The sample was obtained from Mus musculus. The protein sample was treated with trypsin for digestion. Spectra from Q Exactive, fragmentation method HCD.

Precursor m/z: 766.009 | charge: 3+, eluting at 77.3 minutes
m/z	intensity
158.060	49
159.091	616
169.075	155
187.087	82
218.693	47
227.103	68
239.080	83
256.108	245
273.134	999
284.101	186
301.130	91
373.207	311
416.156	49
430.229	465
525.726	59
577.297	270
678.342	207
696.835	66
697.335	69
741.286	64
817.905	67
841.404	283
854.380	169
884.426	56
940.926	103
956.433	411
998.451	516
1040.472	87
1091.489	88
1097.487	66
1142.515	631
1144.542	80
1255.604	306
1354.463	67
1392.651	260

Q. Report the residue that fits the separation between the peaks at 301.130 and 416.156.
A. Difference 115.026, in line with aspartate (D) (residue mass 115.027).

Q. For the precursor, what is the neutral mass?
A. It comes to 2295.005 Da, via (m/z − 1.00728) × 3.

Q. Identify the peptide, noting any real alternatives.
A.
* NWDDMK(+114.04)HLWDYTFGPEK, 99%

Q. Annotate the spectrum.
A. 373.207: y3, 430.229: y4, 577.297: y5, 678.342: y6, 841.404: y7, 956.433: y8, 1142.515: y9, 1255.604: y10, 1392.651: y11, 696.835: y11++, 817.905: y12++, 940.926: y14++, 998.451: y15++, 1091.489: y16++, 301.130: b2, 416.156: b3, 284.101: b2-NH3, 273.134: a2, 227.103: int. PE, 159.091: immonium W, 697.335: y11++ isotope